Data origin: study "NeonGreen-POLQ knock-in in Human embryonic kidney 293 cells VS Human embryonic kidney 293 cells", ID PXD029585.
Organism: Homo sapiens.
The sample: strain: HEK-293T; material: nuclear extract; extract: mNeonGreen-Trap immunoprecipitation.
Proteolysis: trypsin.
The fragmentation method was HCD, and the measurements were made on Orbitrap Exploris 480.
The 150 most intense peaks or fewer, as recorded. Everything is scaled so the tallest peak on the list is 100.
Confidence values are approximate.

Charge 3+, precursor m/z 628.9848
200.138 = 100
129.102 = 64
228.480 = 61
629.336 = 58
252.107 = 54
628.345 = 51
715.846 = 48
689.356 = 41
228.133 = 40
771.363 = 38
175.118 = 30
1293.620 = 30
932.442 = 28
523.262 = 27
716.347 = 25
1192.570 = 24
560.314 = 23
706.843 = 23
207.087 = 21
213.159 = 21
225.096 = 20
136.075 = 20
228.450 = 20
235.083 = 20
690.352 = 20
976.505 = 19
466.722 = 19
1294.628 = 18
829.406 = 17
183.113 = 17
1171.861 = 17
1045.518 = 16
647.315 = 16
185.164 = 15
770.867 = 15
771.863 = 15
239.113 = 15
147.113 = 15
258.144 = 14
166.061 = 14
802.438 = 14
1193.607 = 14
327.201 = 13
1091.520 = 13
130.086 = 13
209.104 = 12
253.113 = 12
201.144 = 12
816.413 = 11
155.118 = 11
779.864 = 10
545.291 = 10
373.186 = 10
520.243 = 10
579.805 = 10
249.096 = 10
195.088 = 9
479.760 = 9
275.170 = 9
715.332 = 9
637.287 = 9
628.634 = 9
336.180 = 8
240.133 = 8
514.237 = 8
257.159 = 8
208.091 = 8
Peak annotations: 175.118 y1, 185.164 IV-CO internal, 200.138 a2, 201.144 a2 M+1, 213.159 IV internal, 228.133 b2, 239.113 HT internal, 240.133 EK-H2O internal, 257.159 KQ internal, 258.144 EK internal, 327.201 b3, 560.314 y4, 647.315 y11^2, 689.356 y5, 706.843 y12-H2O^2, 715.846 y12^2, 716.347 y12^2 M+1, 770.867 y13-H2O^2, 771.363 y13-NH3^2, 771.863 y13-NH3^2 M+1, 802.438 y6, 829.406 y14^2, 976.505 y8, 1091.520 y9, 1192.570 y10, 1293.620 y11, 1294.628 y11 M+1
Possible identities: {"NIVQHTTDSSLEEKQR": "99%"}
Mods: none | Chemical formula: C77H129N25O30 | Calculated monoisotopic mass: 1883.9337 Da | Share of listed intensity explained: 46% | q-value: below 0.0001 | Protein's organism: Homo sapiens | Neutral mass: 1883.933 Da